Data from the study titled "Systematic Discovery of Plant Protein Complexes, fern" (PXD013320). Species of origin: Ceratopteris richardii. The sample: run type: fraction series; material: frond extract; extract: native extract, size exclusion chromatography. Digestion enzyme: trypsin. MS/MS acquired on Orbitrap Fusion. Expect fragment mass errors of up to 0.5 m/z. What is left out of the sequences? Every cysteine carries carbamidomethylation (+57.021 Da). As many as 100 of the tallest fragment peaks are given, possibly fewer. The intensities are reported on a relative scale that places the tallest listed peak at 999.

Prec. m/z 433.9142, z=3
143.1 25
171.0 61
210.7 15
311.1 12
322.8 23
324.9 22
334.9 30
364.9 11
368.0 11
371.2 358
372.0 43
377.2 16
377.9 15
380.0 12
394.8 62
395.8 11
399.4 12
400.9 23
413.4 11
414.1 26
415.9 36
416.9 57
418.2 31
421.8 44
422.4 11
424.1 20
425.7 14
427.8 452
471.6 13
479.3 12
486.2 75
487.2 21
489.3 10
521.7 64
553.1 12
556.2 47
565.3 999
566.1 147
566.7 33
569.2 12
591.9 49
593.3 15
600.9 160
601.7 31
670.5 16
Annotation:
- 414.1: y_4
- 521.7: y_11^2
- 565.3: y_12^2
- 600.9: y_13^2
- 171.0: b_2
- 143.1: a_2
- 427.8: precursor-H2O^3
Proposed sequence: VASASSKPSAAVPK [very high, 99%]
Chemical formula: C56H98N16O19; Theoretical neutral mass: 1298.7194 Da; Precursor error: +1.0 ppm; Bonds covered: 4 of 13; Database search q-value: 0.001; Species: Ceratopteris richardii